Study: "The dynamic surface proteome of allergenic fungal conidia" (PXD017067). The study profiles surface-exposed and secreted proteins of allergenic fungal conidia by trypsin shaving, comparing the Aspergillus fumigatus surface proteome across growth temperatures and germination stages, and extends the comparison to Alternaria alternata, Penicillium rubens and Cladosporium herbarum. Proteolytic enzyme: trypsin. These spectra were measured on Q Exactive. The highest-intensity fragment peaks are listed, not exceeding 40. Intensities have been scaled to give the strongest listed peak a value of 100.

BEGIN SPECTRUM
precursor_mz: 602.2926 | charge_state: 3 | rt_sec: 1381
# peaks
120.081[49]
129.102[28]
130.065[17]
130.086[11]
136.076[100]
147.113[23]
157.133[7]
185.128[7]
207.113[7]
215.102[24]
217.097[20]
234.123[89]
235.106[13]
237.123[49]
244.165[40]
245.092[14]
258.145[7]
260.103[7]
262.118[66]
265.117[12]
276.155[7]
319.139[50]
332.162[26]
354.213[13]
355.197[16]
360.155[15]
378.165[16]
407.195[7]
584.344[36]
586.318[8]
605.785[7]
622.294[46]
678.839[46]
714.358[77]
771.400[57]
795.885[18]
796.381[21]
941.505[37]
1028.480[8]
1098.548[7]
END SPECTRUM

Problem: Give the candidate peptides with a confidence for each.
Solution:
#1 [Acetyl]-ATYALSQAHREQMEK, 99%

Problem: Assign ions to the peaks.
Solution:
  147.11 y1
  276.16 y2
  407.20 y3
  622.29 y10^2+
  678.84 y11^2+
  714.36 y12^2+
  795.89 y13^2+
  215.10 b2
  378.17 b3
  129.10 y1-H2O
  130.09 y1-NH3
  258.15 y2-H2O
  360.16 b3-H2O
  136.08 Imm-Y
  796.38 y13^2+ iso1